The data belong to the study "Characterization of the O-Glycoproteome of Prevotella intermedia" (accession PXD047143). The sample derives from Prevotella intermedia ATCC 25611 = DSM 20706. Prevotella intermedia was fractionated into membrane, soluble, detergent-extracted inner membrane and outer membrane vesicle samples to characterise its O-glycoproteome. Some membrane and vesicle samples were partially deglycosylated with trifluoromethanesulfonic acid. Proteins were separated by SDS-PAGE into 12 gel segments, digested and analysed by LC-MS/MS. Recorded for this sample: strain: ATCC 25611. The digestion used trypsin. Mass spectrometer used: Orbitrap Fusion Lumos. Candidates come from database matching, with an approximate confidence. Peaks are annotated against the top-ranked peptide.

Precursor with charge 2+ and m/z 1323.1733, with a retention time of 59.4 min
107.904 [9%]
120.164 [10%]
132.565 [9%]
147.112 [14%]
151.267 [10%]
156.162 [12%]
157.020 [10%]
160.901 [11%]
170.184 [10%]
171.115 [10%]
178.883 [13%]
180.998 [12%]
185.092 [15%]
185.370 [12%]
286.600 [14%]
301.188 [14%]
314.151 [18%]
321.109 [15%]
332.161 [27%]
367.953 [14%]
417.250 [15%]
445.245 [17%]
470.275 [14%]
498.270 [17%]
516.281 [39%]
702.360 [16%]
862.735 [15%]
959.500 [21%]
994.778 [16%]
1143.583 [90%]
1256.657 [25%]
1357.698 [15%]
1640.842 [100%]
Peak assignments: 147.11 (y1), 301.19 (y3), 959.50 (y9), 1143.58 (y11), 1256.66 (y12), 1357.70 (y13), 1640.84 (y15), 185.09 (b2), 332.16 (b3), 445.25 (b4), 516.28 (b5), 702.36 (b6), 314.15 (b3-H2O), 498.27 (b5-H2O), 417.25 (a4)
Assignment: PSFLAWTTTPWTLPSNTALC[Carbamidomethyl]VGPK
P(correct): 0.99
Other candidates: -
Modifications: carbamidomethylation on C20 | Precursor mass error: -1.5 ppm | Intensity explained: 67% | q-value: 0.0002 | Protein match: Isoleucine--tRNA ligase (ileS, A0AAD1BKA8) | Residues: 243-266 | Protein's organism: Prevotella intermedia | Precursor neutral mass: 2644.332 Da | Residues whose order the peaks leave open: P1-S2, P10-W11, P14-S15, N16-V21, G22-P23